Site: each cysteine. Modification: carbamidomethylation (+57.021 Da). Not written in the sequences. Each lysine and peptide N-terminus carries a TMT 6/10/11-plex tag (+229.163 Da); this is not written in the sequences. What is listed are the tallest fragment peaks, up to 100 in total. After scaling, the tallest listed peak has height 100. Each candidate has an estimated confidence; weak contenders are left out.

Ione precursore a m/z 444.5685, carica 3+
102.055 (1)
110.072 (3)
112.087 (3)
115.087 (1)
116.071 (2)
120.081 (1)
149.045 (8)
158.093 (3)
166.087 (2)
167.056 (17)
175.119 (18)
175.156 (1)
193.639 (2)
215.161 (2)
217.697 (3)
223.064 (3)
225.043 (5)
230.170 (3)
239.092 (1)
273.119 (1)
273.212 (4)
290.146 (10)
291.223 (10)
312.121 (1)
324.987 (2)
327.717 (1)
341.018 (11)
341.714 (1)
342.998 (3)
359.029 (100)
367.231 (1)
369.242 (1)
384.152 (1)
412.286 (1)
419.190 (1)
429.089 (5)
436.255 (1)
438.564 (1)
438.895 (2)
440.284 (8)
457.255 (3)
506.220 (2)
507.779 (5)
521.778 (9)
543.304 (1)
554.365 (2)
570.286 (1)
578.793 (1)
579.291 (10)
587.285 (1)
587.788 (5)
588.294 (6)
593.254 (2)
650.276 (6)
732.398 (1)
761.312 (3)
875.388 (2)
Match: RAPQGSSEDR
Confidence: confident, 99%
Close rivals: nothing close
Modifications: only the fixed ones; Molecular formula: C50[13C]4H91N18[15N]O20; Monoisotopic mass: 1330.6792 Da; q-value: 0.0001; Protein: Exosome complex component MTR3 (Exosc6, D3ZW38); Residues: 111-120; Organism: Rattus norvegicus; Observed mass: 1330.684 Da
Fragment matches:
102.055	imm E
112.087	imm R-NH3
158.093	y1-NH3
175.119	y1
193.639	b1++
230.170	intact tag
273.119	y2-NH3
290.146	y2
341.714	b4++
419.190	y3
438.564	prec-H2O+++
438.895	prec-NH3+++
440.284	b2-NH3
457.255	b7++
506.220	y4
521.778	b8++
554.365	b3
570.286	b9-H2O++
579.291	b9++
593.254	y5
650.276	y6
761.312	y7-NH3
875.388	y8

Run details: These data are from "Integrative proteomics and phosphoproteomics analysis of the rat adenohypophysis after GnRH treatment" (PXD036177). Material from Rattus norvegicus was analysed. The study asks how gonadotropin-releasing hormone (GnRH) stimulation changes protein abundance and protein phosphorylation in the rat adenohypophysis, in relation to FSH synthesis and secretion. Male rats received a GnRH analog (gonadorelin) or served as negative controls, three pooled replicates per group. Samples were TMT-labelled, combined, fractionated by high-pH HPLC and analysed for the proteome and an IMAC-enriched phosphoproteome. The sample: material: adenohypophysis; multiplexed conditions: negative control and GnRH (gonadorelin) treated. The protein sample was treated with trypsin for digestion. Fragmentation: HCD; instrument: Q Exactive HF.